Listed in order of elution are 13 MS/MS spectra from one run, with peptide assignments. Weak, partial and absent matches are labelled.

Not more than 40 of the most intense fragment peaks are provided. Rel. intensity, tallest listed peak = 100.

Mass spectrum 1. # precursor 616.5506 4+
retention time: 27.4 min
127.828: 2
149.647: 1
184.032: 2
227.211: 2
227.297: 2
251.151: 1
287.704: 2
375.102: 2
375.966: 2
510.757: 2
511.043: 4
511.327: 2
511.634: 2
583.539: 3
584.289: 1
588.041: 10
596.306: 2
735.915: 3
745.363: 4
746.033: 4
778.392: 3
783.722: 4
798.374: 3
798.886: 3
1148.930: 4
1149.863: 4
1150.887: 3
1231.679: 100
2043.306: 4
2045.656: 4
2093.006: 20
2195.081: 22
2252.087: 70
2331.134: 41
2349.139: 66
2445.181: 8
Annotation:
ion	m/z
y7	745.363
y11++	584.289
y20	2195.081
b21	2252.087
b22 +P	2349.139
b22-H2O	2331.134
Match: PNGPPPPWMQPPPPPMNQGPHPP-[Amidated]
Confidence: toss-up
Could also be: WHDVQVSSAYVKTSEKLGEWN (long shot)
The fragments do not clearly separate these candidates.

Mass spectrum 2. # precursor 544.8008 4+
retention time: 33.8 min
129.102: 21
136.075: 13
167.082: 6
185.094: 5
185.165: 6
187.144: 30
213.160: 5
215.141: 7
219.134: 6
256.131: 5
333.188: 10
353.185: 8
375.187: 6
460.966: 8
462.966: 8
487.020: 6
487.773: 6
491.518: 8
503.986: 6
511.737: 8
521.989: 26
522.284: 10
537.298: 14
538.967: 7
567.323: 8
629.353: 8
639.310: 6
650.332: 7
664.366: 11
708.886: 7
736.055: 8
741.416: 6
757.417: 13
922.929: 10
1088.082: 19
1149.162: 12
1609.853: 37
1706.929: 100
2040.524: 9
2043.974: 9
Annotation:
ion	m/z
y12++	629.353
b2 +TL	215.141
b6	567.323
b7 +P	664.366
b17	1609.853
b17+++	537.298
b18 +P	1706.929
y1-H2O	129.102
a2	187.144
internal PS-H2O	167.082
internal PS	185.094
internal PSA	256.131
internal PSAP	353.185
Match: TLPSAPPPASAGLKSHPPPPEK
Confidence: very likely
Mass error: +2.4 ppm
Intensity explained: 51%
From protein: Negative regulator of P-body association (NBDY, A0A0U1RRE5)
Residues whose order the peaks leave open: T1-L2, P3-P6, P8-S10, A11-P17, P19-K22

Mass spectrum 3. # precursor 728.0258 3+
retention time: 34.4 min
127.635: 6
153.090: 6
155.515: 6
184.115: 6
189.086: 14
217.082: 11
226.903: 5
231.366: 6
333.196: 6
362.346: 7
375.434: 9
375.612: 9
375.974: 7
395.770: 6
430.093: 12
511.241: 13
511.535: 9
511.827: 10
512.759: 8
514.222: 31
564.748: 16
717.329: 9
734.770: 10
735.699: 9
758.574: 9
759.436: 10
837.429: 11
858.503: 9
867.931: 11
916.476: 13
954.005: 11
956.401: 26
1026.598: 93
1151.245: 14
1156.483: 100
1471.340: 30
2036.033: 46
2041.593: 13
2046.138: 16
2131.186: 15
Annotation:
ion	m/z
y6	759.436
y7 +V	858.503
y9 +PA	1026.598
b8	956.401
b9++ +A	514.222
b10 +E	1156.483
internal ES-CO	189.086
internal ES	217.082
Match: M[Oxidation]ESHRNANAEPAVQRTLLE
Confidence: very likely
Mass error: -1.9 ppm
Intensity explained: 45%
From protein: CD99 antigen (CD99, P14209)
Residues whose order the peaks leave open: M1-N8, P11-A12, Q14-E19

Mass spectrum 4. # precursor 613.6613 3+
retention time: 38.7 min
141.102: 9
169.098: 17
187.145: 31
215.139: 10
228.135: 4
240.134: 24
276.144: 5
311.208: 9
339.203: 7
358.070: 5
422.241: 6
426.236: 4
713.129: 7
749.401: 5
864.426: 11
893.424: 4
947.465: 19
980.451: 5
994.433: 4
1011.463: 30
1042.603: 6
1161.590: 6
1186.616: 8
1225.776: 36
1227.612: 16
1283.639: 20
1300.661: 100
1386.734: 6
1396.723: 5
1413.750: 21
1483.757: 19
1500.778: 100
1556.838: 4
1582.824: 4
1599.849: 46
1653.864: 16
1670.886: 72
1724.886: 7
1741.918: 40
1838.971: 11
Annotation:
ion	m/z
y12	1300.661
y13 +L	1413.750
y14 +S	1500.778
y15 +V	1599.849
y16 +A	1670.886
y17 +A	1741.918
b2 +PA	169.098
b3 +A	240.134
b4 +V	339.203
b5 +S	426.236
y12-NH3	1283.639
y13-NH3	1396.723
y14-NH3	1483.757
y15-NH3	1582.824
y16-NH3	1653.864
y17-NH3	1724.886
a2	141.102
a4	311.208
prec	1838.971
Match: PAAVSLPTSSVPETRGRN
Confidence: very likely
Mass error: -1.4 ppm
Intensity explained: 70%
From protein: Mitotic-spindle organizing protein 2B (MZT2B, Q6NZ67)
Residues whose order the peaks leave open: P7-N18

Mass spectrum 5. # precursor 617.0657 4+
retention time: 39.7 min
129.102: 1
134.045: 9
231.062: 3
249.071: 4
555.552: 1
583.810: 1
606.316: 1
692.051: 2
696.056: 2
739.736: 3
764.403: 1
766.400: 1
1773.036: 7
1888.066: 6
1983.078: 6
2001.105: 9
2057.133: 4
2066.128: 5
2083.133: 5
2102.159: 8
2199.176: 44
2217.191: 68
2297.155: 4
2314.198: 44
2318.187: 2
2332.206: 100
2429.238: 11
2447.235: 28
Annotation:
ion	m/z
y1 +D	134.045
y2 +D	249.071
b10++	606.316
b17	2001.105
b18 +T	2102.159
b19 +D	2217.191
b19+++	739.736
b20 +D	2332.206
y2-H2O	231.062
y20-H2O	2318.187
b17-H2O	1983.078
b19-H2O	2199.176
b20-H2O	2314.198
Match: [Acetyl]-SEADGLRQRRPLRPQVVTDDD
Confidence: very likely
Mass error: -3.3 ppm
Intensity explained: 79%
From protein: Adipocyte plasma membrane-associated protein (APMAP, Q9HDC9)
Residues whose order the peaks leave open: S1-R10, P11-V17

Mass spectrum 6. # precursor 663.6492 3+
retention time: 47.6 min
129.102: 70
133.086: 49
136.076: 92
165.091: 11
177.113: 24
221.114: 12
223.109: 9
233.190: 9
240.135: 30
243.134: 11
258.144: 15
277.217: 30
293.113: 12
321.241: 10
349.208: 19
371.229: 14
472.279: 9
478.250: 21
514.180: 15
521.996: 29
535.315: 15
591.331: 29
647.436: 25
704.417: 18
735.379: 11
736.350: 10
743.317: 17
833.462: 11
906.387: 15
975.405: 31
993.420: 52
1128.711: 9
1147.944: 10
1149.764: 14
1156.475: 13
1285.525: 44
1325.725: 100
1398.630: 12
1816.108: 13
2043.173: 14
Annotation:
ion	m/z
y2 +TT	221.114
y3 +K	349.208
y4 +E	478.250
y5 +I	591.331
y6 +I	704.417
y7 +E	833.462
b7	743.317
b8 +Y	906.387
b9 +S	993.420
b10 +Y	1156.475
b11 +E	1285.525
b12 +I	1398.630
b9-H2O	975.405
internal EK-H2O	240.135
internal EI	243.134
internal EK	258.144
internal YE	293.113
internal IEK	371.229
internal IEKT	472.279
internal PEDGD	514.180
imm(Y)	136.076
Match: KTPEDGDYSYEIIEKTT
Confidence: near certain
Mass error: -0.2 ppm
Intensity explained: 52%
From protein: Microtubule-associated protein 1B (MAP1B, P46821)
Residues whose order the peaks leave open: K1-D7

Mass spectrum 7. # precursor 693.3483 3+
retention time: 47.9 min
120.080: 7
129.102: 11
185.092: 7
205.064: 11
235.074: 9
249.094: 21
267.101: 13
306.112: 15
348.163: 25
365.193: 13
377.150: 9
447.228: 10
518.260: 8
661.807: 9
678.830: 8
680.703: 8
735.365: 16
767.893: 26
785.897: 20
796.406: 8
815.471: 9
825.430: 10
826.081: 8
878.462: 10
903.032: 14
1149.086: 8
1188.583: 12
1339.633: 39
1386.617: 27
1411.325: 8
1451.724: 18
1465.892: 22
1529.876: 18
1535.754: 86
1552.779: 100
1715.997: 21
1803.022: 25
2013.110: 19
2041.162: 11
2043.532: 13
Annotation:
ion	m/z
y2 +M[Oxidation]T	267.101
b3 +QHV	365.193
b12++	678.830
b13++ +L	735.365
b14++ +T	785.897
y3-H2O	306.112
y4-H2O	377.150
b3-NH3	348.163
b7-NH3	796.406
b12-NH3	1339.633
b13-H2O	1451.724
b14-H2O	1552.779
internal GM[Oxidation]	205.064
Match: QHVPTLHPTSEELTIAGM[Oxidation]T
Confidence: very likely
Mass error: +3.9 ppm
Intensity explained: 40%
Residues whose order the peaks leave open: Q1-V3, P4-E12, I15-G17, M18-T19

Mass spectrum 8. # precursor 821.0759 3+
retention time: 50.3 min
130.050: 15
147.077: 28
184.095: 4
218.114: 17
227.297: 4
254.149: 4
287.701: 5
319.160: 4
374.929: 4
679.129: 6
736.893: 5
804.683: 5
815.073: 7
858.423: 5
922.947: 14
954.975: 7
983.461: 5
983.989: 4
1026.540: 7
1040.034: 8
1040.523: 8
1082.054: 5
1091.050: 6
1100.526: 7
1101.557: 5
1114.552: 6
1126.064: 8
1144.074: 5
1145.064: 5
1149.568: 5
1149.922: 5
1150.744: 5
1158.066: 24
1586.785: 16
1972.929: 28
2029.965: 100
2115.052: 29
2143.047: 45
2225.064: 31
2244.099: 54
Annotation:
ion	m/z
y1 +Q	147.077
y2 +A	218.114
y3 +T	319.160
b13	1586.785
b14++ +E	858.423
b15++ +E	922.947
b16 +Q	1972.929
b17 +G	2029.965
b18 +L	2143.047
b19 +T	2244.099
b20++ +A	1158.066
y1-NH3	130.050
b20-NH3++	1149.568
a18	2115.052
prec-H2O+++	815.073
Match: [Acetyl]-M[Oxidation]EKLRRVLSGQDDEEQGLTAQ
Confidence: very likely
Mass error: +5.8 ppm
Intensity explained: 70%
From protein: Vesicle transport protein SFT2A (SFT2D1, Q8WV19)
Residues whose order the peaks leave open: M1-D13

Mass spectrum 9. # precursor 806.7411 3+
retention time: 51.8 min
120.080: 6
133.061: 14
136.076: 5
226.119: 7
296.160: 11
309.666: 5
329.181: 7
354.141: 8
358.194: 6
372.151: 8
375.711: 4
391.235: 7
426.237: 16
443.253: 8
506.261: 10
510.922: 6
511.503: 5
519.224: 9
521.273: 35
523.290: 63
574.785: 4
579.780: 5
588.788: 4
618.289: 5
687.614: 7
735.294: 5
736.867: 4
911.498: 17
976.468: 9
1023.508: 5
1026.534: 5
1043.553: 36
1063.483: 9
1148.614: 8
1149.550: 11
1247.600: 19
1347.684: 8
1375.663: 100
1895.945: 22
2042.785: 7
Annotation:
ion	m/z
y1 +N	133.061
y3 +PV	329.181
y4 +P	426.237
y5 +P	523.290
y10	1043.553
b11	1063.483
b12++ +L	588.788
b13 +A	1247.600
b14 +Q	1375.663
b15++ +P	736.867
b19	1895.945
y5-NH3	506.261
y10-NH3	1026.534
b12-H2O++	579.780
internal QP	226.119
internal PPT	296.160
internal PPPV	391.235
internal PPTPQ	521.273
imm(F)	120.080
Match: SDFGSSRPAASLAQPPTPQPPPVN
Confidence: very likely
Mass error: +1.6 ppm
Intensity explained: 72%
From protein: Interferon regulatory factor 2-binding protein 2 (IRF2BP2, Q7Z5L9)
Residues whose order the peaks leave open: S1-S11, P16-Q19, P22-V23

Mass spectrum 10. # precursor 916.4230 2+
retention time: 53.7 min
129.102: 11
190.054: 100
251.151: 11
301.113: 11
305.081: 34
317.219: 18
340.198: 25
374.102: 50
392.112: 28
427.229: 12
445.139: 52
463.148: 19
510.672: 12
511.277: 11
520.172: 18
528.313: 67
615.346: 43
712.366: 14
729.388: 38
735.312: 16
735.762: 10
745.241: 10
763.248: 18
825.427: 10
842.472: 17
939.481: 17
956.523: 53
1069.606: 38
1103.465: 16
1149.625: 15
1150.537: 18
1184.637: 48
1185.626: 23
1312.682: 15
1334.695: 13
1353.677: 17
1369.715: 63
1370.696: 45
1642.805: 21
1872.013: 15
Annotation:
ion	m/z
y3 +KGL	317.219
y5 +PN	528.313
y6 +S	615.346
y7 +N	729.388
y8 +L	842.472
y9 +N	956.523
y10 +I	1069.606
y11 +D	1184.637
y12 +Q	1312.682
y13 +G	1369.715
y16 +DSA	1642.805
b1 +[Acetyl]-M[Oxidation]	190.054
b2 +D	305.081
b3 +S	392.112
b4 +A	463.148
b5 +G	520.172
b7 +QD	763.248
b10 +INL	1103.465
y7-NH3	712.366
y9-NH3	939.481
b3-H2O	374.102
b4-H2O	445.139
b7-H2O	745.241
internal GQD	301.113
internal PNK	340.198
internal SPNK	427.229
Match: [Acetyl]-M[Oxidation]DSAGQDINLNSPNKGL
Confidence: near certain
Mass error: -5.6 ppm
Intensity explained: 79%
From protein: Tumor protein D54 (TPD52L2, O43399)
Residues whose order the peaks leave open: P13-N14, K15-L17

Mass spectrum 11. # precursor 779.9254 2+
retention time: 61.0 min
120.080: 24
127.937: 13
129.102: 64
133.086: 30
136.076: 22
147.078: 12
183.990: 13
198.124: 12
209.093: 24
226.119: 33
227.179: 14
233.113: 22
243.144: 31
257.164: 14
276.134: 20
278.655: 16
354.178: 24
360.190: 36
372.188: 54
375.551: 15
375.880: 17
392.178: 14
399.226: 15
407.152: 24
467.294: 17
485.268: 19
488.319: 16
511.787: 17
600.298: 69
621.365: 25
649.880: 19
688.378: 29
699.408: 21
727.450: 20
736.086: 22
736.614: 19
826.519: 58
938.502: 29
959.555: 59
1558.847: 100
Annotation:
ion	m/z
y2 +VD	233.113
y5 +KLF	621.365
y8 +PIQ	959.555
b2 +NK	243.144
b3 +E	372.188
b4 +L	485.268
b5 +D	600.298
b2-NH3	226.119
b3-H2O	354.178
prec	1558.847
internal PIQK	467.294
internal PIQKLF	727.450
imm(F)	120.080
Match: NKELDPIQKLFVD
Confidence: near certain
Mass error: -2.6 ppm
Intensity explained: 45%
From protein: ATP synthase peripheral stalk subunit F6, mitochondrial (ATP5PF, P18859)
Residues whose order the peaks leave open: N1-K2, P6-Q8, K9-F11, V12-D13

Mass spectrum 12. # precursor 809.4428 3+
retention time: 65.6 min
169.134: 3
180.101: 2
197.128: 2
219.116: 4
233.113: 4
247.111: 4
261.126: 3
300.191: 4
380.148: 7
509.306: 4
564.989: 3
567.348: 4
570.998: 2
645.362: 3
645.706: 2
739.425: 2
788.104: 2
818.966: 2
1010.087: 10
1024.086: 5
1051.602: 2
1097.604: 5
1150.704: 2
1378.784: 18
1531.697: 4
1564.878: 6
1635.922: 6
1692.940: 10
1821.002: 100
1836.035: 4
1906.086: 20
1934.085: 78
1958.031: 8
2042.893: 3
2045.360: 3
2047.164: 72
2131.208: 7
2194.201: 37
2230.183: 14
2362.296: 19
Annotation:
ion	m/z
y2 +VD	233.113
y3 +M[Oxidation]	380.148
y21	2230.183
b2 +VP	197.128
b13	1378.784
b14++ +V	739.425
b15 +S	1564.878
b16 +A	1635.922
b17 +G	1692.940
b18 +Q	1821.002
b19 +L	1934.085
b20 +L	2047.164
b20++	1024.086
b21 +M[Oxidation]	2194.201
b21++	1097.604
y18-NH3	1958.031
a2	169.134
a19	1906.086
prec-CH4SO+++	788.104
internal M[Oxidation]V-CO	219.116
internal M[Oxidation]V	247.111
internal LM[Oxidation]	261.126
internal SVL	300.191
Match: VPPASRSRSVLLDVSAGQLLM[Oxidation]VD
Confidence: very likely
Mass error: +2.7 ppm
Intensity explained: 84%
From protein: Putative phospholipase B-like 2 (PLBD2, Q8NHP8)
Residues whose order the peaks leave open: V1-P2, P3-D13, V22-D23

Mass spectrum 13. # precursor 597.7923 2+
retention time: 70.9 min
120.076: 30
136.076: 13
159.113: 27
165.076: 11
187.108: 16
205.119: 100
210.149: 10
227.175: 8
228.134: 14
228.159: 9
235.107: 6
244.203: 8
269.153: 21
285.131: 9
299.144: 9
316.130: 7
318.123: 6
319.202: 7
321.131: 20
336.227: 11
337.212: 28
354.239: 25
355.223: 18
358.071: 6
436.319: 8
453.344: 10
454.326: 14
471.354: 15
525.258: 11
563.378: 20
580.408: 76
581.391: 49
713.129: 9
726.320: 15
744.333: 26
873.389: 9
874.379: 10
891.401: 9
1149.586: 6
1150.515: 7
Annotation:
ion	m/z
y2 +SV	205.119
b2 +VQ	228.134
b6	744.333
b7 +F	891.401
y2-H2O	187.108
b6-H2O	726.320
b7-H2O	873.389
b7-NH3	874.379
Match: VQWENSFVSV
Confidence: very likely
Mass error: -1.4 ppm
Intensity explained: 28%
From protein: Pre-mRNA-processing-splicing factor 8 (PRPF8, Q6P2Q9)
Residues whose order the peaks leave open: V1-Q2, W3-S6, S9-V10

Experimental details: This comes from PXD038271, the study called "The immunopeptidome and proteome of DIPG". The sample derives from Homo sapiens. Immunopeptidomics of patient-derived diffuse intrinsic pontine glioma (DIPG) cell lines to find HLA class I-presented peptide targets for immunotherapy. Four HLA-A*02:01-positive cell lines were lysed and HLA complexes captured sequentially, first with the anti-HLA-A2 antibody BB7.2, then with the pan class I antibody W6/32, giving one run per antibody per line. The sample: strain: SU-DIPG35; material: cultured cells; health: diffuse intrinsic pontine glioma; medium: tumor stem medium; extract: HLA-A2 peptide pull-down (BB7.2); method: Q Exactive Plus, nanoLC-MS/MS DDA. Take into account that no protease digestion was applied to these peptides.